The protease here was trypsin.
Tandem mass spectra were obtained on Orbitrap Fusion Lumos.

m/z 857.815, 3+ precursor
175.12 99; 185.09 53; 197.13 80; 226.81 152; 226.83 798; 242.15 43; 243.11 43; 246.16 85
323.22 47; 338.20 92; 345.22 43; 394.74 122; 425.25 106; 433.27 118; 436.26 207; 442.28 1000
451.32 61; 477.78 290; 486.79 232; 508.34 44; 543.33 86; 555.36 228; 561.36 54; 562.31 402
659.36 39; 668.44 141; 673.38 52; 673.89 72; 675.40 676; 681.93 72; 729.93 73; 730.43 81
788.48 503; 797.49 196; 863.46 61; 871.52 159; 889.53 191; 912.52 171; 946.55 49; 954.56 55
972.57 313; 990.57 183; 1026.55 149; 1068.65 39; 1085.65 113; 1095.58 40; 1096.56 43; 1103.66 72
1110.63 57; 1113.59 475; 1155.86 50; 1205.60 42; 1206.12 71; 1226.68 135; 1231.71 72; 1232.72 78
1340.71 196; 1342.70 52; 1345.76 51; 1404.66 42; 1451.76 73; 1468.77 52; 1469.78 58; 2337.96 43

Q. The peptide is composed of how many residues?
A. 20 residues long.

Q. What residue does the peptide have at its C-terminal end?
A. That is arginine (R).

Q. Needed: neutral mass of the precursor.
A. First m/z − 1.00728, then × 3: 2570.423 Da.

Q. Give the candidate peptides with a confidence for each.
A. [TMTpro]-QELLTTLQNLSNDELLPVAR (very strong, 99%)

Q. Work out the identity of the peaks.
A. 175.12 y1, 246.16 y2, 345.22 y3, 442.28 y4, 555.36 y5, 668.44 y6, 797.49 y7, 912.52 y8, 1026.55 y9, 1113.59 y10, 1226.68 y11, 1340.71 y12, 1468.77 y13, 433.27 b1, 562.31 b2, 675.40 b3, 788.48 b4, 889.53 b5, 990.57 b6, 1103.66 b7, 1231.71 b8, 1345.76 b9, 425.25 y4-NH3, 1095.58 y10-H2O, 1096.56 y10-NH3, 1451.76 y13-NH3, 871.52 b5-H2O, 972.57 b6-H2O, 1085.65 b7-H2O, 197.13 int(PV), 242.15 int(LQ), 243.11 int(QN), 1232.72 b8 M+1, 1469.78 y13 M+1

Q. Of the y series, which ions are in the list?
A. y1, y2, y3, y4, y5, y6, y7, y8, y9, y10, y11, y12 and y13.